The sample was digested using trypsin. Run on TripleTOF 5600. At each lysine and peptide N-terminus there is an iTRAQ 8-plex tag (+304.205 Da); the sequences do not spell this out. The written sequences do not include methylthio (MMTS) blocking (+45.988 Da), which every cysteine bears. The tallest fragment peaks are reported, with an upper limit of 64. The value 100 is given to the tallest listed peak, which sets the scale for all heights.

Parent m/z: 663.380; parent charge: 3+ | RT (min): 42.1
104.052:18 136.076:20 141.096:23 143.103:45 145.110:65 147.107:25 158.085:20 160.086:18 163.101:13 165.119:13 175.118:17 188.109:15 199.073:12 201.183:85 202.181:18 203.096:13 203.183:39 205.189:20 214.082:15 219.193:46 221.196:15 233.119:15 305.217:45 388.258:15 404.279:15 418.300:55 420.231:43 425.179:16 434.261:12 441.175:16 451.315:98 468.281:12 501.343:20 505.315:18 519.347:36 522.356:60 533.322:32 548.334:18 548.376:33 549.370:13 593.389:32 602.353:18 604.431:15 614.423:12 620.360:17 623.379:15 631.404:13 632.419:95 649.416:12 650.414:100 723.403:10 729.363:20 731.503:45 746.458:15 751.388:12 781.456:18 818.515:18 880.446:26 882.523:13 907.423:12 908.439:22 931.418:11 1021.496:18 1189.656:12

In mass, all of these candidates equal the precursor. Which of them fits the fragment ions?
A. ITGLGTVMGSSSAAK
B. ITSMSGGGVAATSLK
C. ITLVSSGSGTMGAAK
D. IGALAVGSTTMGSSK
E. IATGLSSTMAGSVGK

Answer: C

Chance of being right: 99%
Peak assignments: 104.052 M immonium, 418.300 b1, 451.315 y1, 501.343 b2-H2O, 519.347 b2, 522.356 y2, 593.389 y3, 604.431 a3, 614.423 b3-H2O, 632.419 b3, 650.414 y4, 731.503 b4, 781.456 y5, 818.515 b5, 1189.656 b10-H2O